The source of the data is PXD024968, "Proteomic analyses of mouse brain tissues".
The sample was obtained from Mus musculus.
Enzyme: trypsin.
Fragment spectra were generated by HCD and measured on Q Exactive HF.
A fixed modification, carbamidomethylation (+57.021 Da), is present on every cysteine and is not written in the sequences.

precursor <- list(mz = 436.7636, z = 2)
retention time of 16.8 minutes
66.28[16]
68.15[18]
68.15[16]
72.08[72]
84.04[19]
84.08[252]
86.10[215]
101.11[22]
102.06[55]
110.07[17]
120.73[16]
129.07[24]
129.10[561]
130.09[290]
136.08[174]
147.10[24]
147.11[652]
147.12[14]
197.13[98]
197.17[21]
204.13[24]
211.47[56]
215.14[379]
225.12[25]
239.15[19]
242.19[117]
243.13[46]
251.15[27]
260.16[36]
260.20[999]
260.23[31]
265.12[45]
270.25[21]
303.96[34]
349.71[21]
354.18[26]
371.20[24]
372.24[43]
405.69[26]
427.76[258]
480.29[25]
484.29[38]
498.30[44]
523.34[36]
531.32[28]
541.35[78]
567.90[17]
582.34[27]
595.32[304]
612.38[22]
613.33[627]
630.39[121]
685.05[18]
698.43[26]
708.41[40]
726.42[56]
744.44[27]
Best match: EIVRDIK
Chance of being right: 90%
Modified residues: none; Elemental formula: C38H69N11O12; Explained intensity: 83%; Bond coverage: 6 of 6; Measured neutral mass: 871.513 Da
Interpreted peaks: 72.08 = Imm-V, 84.04 = Imm-E-H2O, 84.08 = Imm-K-NH3, 86.10 = Imm-L/I, 101.11 = Imm-K, 102.06 = a1, 129.10 = y1-H2O, 130.09 = y1-NH3, 147.11 = y1, 215.14 = a2, 225.12 = b2-H2O, 242.19 = y2-H2O, 243.13 = b2, 260.20 = y2, 372.24 = y6 2+, 427.76 = prec-H2O 2+, 480.29 = b4-H2O, 484.29 = int IVRD, 498.30 = b4, 531.32 = y4, 595.32 = b5-H2O, 612.38 = y5-H2O, 613.33 = b5, 630.39 = y5, 708.41 = b6-H2O, 726.42 = b6